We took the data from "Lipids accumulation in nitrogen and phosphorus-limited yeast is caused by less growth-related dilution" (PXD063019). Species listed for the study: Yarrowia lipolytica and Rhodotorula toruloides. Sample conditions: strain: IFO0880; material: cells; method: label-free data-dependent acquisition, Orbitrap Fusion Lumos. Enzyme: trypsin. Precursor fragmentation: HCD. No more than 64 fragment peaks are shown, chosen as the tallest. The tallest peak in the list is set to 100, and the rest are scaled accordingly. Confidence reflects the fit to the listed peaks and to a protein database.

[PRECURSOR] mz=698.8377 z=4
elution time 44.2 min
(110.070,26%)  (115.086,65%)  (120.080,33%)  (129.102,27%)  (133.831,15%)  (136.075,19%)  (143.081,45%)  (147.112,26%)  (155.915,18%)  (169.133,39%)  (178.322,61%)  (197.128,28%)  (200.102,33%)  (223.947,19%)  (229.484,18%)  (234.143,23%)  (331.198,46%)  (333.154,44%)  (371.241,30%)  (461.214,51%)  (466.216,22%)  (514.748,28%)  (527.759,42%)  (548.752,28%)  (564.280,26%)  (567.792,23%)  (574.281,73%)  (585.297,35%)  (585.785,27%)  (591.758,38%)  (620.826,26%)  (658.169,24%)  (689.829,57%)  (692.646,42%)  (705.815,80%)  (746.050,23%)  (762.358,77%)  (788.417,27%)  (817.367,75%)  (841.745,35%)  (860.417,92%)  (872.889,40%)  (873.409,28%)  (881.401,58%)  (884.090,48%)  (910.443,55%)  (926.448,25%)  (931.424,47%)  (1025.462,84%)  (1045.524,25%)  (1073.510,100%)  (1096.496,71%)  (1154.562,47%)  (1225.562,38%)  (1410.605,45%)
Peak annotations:
| m/z | ion |
|---|---|
| 147.112 | y1 +K |
| 234.143 | y2 +S |
| 331.198 | y3 +P |
| 910.443 | y9 |
| 1025.462 | y10 +N[Deamidated] |
| 1096.496 | y11 +A |
| 548.752 | y11++ |
| 1225.562 | y12 +E |
| 1410.605 | y15 +GGA |
| 705.815 | y15++ |
| 762.358 | y16++ +L |
| 860.417 | y18++ +PV |
| 884.090 | y29+++ |
| 143.081 | b2 +AA |
| 200.102 | b3 +G |
| 926.448 | b12 |
| 1073.510 | b13 +F |
| 585.785 | b14++ +P |
| 129.102 | y1-H2O |
| 115.086 | a2 |
| 169.133 | internal PV-CO |
| 197.128 | internal PV |
| 110.070 | immonium H |
| 120.080 | immonium F |
Suggested sequence: AAGAGGRPGSSGFPVLGGAEAN[Deamidated]GAQGEHPSK
How sure: high
Molecular formula: C117H182N38O42; Theoretical neutral mass: 2791.3274 Da; Error: -2.0 ppm; Order taken from the database: A4-G12, G17-A19, G23-H28